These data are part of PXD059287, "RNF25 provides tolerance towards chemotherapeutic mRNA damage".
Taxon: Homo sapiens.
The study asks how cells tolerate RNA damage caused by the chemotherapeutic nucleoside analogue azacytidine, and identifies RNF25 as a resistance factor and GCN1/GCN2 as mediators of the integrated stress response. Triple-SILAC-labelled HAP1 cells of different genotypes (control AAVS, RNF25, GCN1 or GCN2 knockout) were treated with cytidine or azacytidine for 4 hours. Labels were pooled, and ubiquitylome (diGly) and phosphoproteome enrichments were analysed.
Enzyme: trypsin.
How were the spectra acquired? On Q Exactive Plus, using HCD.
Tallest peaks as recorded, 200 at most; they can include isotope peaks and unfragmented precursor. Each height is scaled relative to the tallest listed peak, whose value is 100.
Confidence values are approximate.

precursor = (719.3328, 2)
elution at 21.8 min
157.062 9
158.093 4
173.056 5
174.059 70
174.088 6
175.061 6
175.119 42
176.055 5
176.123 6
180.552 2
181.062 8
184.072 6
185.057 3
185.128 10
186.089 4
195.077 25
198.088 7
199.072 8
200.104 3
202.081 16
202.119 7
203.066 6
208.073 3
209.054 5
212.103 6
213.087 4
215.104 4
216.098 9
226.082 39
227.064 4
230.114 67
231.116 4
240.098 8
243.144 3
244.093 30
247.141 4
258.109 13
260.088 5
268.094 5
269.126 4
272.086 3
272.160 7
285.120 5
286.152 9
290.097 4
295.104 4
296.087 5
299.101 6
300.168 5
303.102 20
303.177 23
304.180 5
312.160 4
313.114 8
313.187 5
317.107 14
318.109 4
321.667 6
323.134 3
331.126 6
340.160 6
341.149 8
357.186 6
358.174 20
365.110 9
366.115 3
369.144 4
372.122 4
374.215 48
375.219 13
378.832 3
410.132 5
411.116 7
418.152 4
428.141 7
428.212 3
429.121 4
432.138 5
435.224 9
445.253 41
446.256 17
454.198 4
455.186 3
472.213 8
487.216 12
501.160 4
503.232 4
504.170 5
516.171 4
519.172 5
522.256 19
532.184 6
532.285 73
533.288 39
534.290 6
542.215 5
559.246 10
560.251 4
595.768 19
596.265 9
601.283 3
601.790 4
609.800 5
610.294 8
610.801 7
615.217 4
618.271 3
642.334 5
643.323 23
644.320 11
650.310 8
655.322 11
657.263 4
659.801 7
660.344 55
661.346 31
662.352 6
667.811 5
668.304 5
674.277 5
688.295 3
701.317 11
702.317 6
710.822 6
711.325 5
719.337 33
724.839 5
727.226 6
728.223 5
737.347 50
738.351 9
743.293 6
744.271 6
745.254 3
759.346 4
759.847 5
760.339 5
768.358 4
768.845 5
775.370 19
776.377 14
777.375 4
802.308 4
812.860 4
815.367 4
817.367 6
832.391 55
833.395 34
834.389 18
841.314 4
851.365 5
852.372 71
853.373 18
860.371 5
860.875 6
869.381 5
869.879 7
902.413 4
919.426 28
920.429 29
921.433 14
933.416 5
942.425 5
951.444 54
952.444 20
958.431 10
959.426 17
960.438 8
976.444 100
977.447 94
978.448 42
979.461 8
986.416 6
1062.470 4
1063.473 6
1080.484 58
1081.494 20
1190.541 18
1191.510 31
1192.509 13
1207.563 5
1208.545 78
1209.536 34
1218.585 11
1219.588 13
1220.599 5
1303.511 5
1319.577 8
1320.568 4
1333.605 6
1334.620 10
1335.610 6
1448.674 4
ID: TQQEVDSQSYSR[+10.0083]
ID confidence: near certain
Runners-up: none in contention
Mods: a heavy SILAC label on R12
Elemental formula: C51[13C]6H90N14[15N]4O25
Monoisotopic mass: 1436.6407 Da
Error: +7.2 ppm
Intensity explained: 28%
Backbone bonds with an ion: 10 of 11
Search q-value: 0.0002
Taxon: Homo sapiens
Order not fixed by the main ion series: T1-Q2
Peak labels: {"185.128": "y1 +R[+10.0083]", "272.160": "y2 +S", "435.224": "y3 +Y", "522.256": "y4 +S", "650.310": "y5 +Q", "737.347": "y6 +S", "852.372": "y7 +D", "951.444": "y8 +V", "1080.484": "y9 +E", "1208.545": "y10 +Q", "230.114": "b2 +TQ", "358.174": "b3 +Q", "487.216": "b4 +E", "701.317": "b6 +VD", "1062.470": "y9-H2O", "1190.541": "y10-H2O", "1191.510": "y10-NH3", "595.768": "y10-H2O++", "1319.577": "y11-NH3", "659.801": "y11-H2O++", "212.103": "b2-H2O", "213.087": "b2-NH3", "340.160": "b3-H2O", "341.149": "b3-NH3", "986.416": "b9-NH3", "202.119": "a2", "710.822": "precursor-NH3++", "313.114": "internal DSQ-H2O", "331.126": "internal DSQ", "231.116": "b2 iso1", "596.265": "y10-H2O++ iso1", "702.317": "b6 iso1", "711.325": "precursor-NH3++ iso1", "738.351": "y6 iso1", "853.373": "y7 iso1", "952.444": "y8 iso1", "1081.494": "y9 iso1", "1192.509": "y10-NH3 iso1"}